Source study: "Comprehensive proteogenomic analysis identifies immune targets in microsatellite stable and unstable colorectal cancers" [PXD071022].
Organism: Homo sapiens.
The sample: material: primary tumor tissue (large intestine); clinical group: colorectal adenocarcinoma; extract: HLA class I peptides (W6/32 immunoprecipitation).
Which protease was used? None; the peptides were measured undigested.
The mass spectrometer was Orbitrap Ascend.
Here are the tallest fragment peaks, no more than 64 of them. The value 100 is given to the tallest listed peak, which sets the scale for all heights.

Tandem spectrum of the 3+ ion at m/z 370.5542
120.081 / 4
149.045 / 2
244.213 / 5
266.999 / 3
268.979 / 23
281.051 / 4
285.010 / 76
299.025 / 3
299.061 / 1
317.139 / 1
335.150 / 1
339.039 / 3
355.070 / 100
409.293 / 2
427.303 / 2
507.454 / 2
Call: FVSNLVKRF
Chance of being right: 60%
Lower-ranked matches: none
Precursor neutral mass: 1108.641 Da
Peaks accounted for: immonium F 120.081